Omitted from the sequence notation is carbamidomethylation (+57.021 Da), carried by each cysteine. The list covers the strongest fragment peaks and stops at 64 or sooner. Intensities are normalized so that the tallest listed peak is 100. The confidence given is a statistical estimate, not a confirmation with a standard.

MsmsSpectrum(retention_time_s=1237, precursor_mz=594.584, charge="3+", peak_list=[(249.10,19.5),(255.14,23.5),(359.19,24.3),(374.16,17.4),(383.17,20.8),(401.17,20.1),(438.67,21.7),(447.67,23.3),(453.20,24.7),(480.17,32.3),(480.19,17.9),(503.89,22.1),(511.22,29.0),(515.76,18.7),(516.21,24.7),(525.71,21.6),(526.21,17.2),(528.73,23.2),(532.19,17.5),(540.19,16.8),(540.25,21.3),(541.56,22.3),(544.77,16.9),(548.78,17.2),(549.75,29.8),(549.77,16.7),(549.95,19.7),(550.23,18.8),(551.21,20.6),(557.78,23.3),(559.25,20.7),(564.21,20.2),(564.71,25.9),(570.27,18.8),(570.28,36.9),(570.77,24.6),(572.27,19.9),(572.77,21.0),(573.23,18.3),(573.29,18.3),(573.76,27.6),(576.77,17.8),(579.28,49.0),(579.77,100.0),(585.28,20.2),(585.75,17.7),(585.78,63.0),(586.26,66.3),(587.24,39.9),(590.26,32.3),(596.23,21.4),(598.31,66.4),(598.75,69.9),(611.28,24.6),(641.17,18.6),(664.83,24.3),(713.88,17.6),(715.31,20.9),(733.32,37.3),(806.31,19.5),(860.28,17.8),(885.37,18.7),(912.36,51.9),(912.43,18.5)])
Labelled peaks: {"b(11) 2+": 598.75, "y(5)": 586.26, "b(9)": 912.36, "y(6)": 733.32, "b(10)-H2O 2+": 516.21, "b(6)": 611.28, "y(2)": 255.14, "b(9)-H2O 2+": 447.67, "y(9) 2+": 528.73, "y(6)-H2O": 715.31, "b(8)-H2O 2+": 383.17, "b(5)-H2O": 480.19}
Interpretation: GSEHSLDGEHFAMEVH (prob. 65%); else anything else (prob. 35%)
Measured neutral mass: 1780.730 Da

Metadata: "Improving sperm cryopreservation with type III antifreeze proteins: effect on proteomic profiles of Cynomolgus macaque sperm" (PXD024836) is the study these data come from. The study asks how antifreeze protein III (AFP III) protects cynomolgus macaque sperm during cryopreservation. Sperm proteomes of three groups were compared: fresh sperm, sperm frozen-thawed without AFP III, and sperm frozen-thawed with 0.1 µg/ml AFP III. Conditions of this sample: organism: Macaca fascicularis; material: sperm. Cleavage enzyme: trypsin. Instrument: timsTOF Pro.